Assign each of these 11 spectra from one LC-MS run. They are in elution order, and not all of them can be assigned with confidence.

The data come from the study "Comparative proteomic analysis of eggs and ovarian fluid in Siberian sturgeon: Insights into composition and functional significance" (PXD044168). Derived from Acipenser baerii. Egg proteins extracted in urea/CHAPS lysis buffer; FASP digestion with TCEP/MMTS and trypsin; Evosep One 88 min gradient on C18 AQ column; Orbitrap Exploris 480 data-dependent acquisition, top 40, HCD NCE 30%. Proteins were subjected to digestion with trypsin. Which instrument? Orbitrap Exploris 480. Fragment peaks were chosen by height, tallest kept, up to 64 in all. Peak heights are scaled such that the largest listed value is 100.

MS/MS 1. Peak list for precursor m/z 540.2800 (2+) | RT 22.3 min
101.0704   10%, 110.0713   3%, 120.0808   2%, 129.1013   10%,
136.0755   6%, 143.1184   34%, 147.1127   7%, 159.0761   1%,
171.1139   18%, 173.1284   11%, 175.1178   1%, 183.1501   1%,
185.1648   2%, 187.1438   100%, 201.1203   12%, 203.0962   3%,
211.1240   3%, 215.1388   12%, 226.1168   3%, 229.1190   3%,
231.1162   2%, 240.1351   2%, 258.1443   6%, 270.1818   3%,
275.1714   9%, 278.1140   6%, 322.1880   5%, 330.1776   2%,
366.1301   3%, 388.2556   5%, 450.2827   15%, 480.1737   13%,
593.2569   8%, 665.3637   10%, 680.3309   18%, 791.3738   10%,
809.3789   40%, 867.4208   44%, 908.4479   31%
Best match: GLVEDDFRK isolated at M+1
Posterior probability: 99%
Mods: none; Molecular formula: C47H75N13O16
Identified fragments:
mz,ion
809.3789,y6
143.1184,a2
908.4479,y7
680.3309,y5
171.1139,b2
450.2827,y3
129.1013,y1-H2O
791.3738,y6-H2O
147.1127,y1
270.1818,b3
120.0808,imm(F)

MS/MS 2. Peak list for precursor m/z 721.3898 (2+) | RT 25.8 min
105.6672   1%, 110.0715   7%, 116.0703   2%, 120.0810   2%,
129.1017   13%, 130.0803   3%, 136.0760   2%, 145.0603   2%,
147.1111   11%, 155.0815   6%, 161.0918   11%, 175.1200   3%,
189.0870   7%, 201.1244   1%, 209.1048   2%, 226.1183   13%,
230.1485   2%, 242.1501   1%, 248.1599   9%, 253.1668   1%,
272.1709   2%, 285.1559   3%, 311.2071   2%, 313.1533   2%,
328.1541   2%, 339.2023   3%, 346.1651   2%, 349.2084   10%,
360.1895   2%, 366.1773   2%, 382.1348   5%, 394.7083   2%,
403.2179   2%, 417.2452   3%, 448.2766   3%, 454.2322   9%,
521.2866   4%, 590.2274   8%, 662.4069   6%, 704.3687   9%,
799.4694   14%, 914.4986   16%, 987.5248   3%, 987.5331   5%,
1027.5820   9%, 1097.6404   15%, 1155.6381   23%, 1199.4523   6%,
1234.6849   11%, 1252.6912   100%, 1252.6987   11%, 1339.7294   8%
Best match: TSPGALDHITVTTK isolated at M+1
Posterior probability: 99%
Mods: none; Molecular formula: C62H105N17O22
Identified fragments:
mz,ion
1252.6912,y12
1155.6381,y11
914.4986,y8
799.4694,y7
129.1017,y1-H2O
226.1183,PGA internal
147.1111,y1
1234.6849,y12-H2O
161.0918,a2
349.2084,y3
248.1599,y2
1027.5820,y9
454.2322,PGALD internal
1339.7294,y13
110.0715,imm(H)
189.0870,b2
155.0815,PG internal
662.4069,y6
339.2023,PGAL internal
448.2766,y4
313.1533,SPGA internal
366.1773,LDH internal
403.2179,TVTT internal
230.1485,y2-H2O
242.1501,GAL internal
201.1244,TV internal

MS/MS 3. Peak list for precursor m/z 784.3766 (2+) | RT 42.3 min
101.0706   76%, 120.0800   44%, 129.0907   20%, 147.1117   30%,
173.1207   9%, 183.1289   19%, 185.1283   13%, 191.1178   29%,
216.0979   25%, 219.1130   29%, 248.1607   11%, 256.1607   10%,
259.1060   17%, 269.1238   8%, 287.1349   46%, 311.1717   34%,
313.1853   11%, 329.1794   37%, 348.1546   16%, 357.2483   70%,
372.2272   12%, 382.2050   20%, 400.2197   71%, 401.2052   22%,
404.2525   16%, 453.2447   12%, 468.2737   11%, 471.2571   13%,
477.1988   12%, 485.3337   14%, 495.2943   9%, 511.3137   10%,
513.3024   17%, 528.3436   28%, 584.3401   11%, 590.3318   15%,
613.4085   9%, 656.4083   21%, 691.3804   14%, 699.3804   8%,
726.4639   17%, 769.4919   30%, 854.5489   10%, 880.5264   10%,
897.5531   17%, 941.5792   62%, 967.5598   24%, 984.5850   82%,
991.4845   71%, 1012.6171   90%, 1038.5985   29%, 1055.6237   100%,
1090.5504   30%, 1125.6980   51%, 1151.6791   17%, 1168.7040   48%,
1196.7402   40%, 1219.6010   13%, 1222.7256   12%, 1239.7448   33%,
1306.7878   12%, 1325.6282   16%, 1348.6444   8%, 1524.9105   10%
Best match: FAEEVGNETWGVTK isolated at M+1
Posterior probability: 99%
Mods: none; Molecular formula: C70H103N17O24
Identified fragments:
mz,ion
991.4845,y9
120.0800,imm(F)
147.1117,y1
1090.5504,y10
191.1178,a2
219.1130,b2
404.2525,y4
348.1546,b3
590.3318,y5
691.3804,y6
1219.6010,y11
477.1988,b4
248.1607,y2
1348.6444,y12

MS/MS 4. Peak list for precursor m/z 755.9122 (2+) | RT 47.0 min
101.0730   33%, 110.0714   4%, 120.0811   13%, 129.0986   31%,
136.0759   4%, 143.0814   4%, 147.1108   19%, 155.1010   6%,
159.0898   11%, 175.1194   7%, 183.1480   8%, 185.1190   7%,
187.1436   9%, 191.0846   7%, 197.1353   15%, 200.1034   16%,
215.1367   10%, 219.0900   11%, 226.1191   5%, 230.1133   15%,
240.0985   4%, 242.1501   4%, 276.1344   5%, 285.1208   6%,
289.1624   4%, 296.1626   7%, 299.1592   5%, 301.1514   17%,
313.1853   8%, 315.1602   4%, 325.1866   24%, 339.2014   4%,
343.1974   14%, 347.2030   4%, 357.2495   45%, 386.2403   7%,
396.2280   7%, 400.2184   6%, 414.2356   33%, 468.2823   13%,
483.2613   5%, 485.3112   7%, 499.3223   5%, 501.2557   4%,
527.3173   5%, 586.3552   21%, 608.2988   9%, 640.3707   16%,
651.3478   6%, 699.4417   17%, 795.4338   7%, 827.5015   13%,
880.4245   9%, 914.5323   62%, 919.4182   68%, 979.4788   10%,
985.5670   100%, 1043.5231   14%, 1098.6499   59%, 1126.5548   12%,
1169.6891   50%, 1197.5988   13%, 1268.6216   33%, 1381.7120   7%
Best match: KIAAFVNDESFIR isolated at M+1
Posterior probability: 90%
Mods: none; Molecular formula: C69H108N18O20
Identified fragments:
mz,ion
1268.6216,y11
1197.5988,y10
120.0811,imm(F)
1126.5548,y9
979.4788,y8
880.4245,y7
175.1194,y1
1381.7120,y12
651.3478,y5

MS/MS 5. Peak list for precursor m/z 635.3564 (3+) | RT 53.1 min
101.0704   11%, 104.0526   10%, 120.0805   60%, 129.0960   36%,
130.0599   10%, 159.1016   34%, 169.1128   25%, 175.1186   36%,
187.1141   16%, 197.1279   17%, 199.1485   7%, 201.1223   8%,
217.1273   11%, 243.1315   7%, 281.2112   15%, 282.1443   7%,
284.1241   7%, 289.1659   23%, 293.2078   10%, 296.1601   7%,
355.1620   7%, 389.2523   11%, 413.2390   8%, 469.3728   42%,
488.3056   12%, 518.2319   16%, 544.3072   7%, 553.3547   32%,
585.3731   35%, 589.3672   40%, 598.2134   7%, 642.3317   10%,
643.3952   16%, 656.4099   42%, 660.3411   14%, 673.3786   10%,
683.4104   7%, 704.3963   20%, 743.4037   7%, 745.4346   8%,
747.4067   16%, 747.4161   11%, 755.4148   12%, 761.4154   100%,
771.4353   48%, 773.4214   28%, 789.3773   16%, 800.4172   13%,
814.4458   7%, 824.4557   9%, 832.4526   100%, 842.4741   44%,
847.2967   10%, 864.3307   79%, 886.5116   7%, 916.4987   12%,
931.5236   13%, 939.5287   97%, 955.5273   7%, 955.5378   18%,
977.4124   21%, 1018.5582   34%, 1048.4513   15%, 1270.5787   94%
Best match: MTKPTTIISVAGDTVTLR
Posterior probability: 99%
Mods: none; Molecular formula: C82H146N22O27S
Identified fragments:
mz,ion
761.4154,y7
832.4526,y8
589.3672,y5
175.1186,y1
1018.5582,y10
773.4214,b7
704.3963,y6
660.3411,b6
931.5236,y9
800.4172,b16-NH3++
755.4148,b7-H2O
389.2523,y3
642.3317,b6-H2O
104.0526,imm(M)
413.2390,PTTI internal
886.5116,b8
743.4037,y7-H2O
814.4458,y8-H2O
955.5273,b9-H2O

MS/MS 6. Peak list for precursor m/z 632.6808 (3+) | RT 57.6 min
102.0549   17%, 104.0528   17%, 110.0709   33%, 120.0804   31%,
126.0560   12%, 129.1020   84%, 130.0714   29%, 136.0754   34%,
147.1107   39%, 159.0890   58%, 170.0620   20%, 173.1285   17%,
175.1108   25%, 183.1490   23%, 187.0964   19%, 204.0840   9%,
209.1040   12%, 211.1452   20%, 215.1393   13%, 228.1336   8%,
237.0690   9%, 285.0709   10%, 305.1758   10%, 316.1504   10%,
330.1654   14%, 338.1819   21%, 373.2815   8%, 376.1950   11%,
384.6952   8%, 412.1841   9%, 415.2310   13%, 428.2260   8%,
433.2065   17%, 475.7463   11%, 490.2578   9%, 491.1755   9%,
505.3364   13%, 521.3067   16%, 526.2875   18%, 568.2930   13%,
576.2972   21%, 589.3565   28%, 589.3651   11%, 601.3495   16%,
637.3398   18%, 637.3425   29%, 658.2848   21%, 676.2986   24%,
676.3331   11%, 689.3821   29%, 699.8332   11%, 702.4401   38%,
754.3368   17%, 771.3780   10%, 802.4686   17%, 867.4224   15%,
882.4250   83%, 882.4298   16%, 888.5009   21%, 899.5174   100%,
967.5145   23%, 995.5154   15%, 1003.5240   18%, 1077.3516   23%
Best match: KSGGLGHMNIPLLSDLNK isolated at M+2
Posterior probability: 90%
Mods: none; Molecular formula: C82H140N24O25S
Identified fragments:
mz,ion
899.5174,y8
129.1020,y1-H2O
882.4250,b9
147.1107,y1
110.0709,imm(H)
637.3425,b7
689.3821,y6
967.5145,a10
576.2972,y5
526.2875,PLLSD internal
104.0528,imm(M)
802.4686,y7
433.2065,b9-NH3++
995.5154,b10
316.1504,LSD internal
228.1336,GGL internal
384.6952,b8++

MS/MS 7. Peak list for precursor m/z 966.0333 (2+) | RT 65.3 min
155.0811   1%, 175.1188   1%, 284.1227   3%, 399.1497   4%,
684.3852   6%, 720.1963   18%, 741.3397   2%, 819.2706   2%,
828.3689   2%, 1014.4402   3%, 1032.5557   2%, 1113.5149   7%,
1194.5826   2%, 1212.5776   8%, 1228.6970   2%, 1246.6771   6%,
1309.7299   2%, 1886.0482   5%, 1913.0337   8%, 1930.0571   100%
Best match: RWILDTLPAAATPTTFR isolated at M+1
Posterior probability: 90%
Mods: none; Molecular formula: C89H140N24O24
Identified fragments:
mz,ion
1930.0571,parent
684.3852,b5
1246.6771,y12
1032.5557,y10
1309.7299,b12
175.1188,y1

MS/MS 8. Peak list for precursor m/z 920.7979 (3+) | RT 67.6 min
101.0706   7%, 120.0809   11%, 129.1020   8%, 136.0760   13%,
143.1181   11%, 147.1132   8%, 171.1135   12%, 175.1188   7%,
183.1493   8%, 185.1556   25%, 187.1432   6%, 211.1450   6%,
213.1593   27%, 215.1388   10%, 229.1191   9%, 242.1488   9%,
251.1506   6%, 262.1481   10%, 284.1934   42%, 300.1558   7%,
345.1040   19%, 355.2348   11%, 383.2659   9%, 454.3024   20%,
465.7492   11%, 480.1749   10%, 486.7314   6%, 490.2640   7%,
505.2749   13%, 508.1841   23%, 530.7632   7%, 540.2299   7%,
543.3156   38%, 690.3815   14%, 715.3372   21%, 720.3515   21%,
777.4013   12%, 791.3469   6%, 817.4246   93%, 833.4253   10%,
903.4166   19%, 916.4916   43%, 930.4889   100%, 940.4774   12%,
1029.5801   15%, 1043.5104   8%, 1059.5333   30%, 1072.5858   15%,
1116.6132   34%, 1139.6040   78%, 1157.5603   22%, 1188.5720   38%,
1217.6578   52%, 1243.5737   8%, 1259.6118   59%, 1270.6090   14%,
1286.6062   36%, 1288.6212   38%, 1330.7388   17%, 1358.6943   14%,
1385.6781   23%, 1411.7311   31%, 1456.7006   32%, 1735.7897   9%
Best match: QKEVNENFAIDLVAEEPITEVESR isolated at M+1
Posterior probability: 99%
Mods: none; Molecular formula: C119H191N31O44
Identified fragments:
mz,ion
930.4889,y8
1259.6118,y11
1288.6212,b11
1188.5720,y10
1059.5333,y9
720.3515,y6
1270.6090,b11-H2O
1358.6943,y12
777.4013,b14-H2O++
465.7492,y8++
120.0809,b2-H2O++
262.1481,y2
833.4253,y7
490.2640,y4
300.1558,b5++
530.7632,b9++
175.1188,y1
101.0706,a1
486.7314,b8-NH3++

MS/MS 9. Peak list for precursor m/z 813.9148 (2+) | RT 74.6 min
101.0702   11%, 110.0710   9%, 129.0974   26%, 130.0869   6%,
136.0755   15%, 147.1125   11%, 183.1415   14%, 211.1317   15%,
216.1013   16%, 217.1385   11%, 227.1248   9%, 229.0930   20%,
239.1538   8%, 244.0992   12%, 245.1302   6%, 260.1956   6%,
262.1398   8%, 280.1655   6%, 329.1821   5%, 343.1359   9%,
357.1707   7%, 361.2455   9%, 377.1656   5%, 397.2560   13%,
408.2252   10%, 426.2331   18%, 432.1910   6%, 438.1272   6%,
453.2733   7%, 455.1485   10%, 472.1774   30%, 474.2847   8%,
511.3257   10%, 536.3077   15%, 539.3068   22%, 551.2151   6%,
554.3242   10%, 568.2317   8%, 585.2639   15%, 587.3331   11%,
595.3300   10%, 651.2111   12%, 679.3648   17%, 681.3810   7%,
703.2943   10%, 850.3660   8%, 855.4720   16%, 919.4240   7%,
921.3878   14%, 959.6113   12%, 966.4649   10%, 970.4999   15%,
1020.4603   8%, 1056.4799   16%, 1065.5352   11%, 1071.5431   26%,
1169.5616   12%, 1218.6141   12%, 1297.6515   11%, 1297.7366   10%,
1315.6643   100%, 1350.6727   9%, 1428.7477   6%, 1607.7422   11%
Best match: KFDGIVLVTDC(+45.99)IEK isolated at M+1
Posterior probability: 65%
Other possibilities: SAVAKAGM(+15.99)VDEFEKK isolated at M+1 (prob. 5%)
More than one sequence is compatible with the scan.
Identified fragments for the leading candidate:
mz,ion
1218.6141,y11-NH3
147.1125,y1
1065.5352,y9
966.4649,y8
1350.6727,b12
130.0869,y1-NH3

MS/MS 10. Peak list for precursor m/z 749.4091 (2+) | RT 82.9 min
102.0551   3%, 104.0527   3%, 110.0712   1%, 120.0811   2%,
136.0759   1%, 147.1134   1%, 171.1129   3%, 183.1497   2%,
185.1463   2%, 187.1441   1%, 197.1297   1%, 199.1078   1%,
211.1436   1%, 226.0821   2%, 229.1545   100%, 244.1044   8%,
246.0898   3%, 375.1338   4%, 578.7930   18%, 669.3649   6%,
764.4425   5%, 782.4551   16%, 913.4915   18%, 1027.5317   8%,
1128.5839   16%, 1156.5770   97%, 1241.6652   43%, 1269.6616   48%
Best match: RSPGLASIMNEIPL
Posterior probability: 90%
Mods: none; Molecular formula: C65H112N18O20S
Identified fragments:
mz,ion
229.1545,y2
1156.5770,b11
1269.6616,b12
1241.6652,a12
578.7930,b11++
913.4915,b9
782.4551,b8
1128.5839,a11
1027.5317,b10
669.3649,b7
764.4425,b8-H2O
375.1338,MNE internal
104.0527,imm(M)
102.0551,imm(E)
171.1129,GL internal
246.0898,MN internal
211.1436,y2-H2O

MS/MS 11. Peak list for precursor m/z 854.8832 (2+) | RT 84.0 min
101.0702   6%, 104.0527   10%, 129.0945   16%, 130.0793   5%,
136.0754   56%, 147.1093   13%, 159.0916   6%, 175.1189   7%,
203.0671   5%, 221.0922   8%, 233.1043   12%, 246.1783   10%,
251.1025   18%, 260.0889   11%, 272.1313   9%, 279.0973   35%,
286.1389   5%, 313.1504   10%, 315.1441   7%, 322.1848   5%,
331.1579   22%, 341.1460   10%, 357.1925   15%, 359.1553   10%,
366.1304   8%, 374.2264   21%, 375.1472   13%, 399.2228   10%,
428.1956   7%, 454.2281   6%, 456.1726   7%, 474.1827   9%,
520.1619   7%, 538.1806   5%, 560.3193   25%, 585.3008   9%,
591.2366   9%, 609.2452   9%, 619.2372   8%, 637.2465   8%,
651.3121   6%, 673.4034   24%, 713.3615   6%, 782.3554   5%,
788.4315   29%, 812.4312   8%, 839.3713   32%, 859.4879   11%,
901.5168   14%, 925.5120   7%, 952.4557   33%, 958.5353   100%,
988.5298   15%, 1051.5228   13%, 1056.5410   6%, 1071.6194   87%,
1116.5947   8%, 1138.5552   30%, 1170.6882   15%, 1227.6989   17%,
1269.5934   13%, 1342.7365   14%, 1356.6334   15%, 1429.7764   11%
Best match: YGMSMSVLGMAEEFR isolated at M+1
Posterior probability: 99%
Mods: none; Molecular formula: C73H114N18O23S3
Identified fragments:
mz,ion
136.0754,imm(Y)
952.4557,y8
839.3713,y7
1138.5552,y10
1356.6334,y12
1051.5228,y9
1269.5934,y11
104.0527,imm(M)
221.0922,b2
175.1189,y1
651.3121,y5
782.3554,y6
322.1848,y2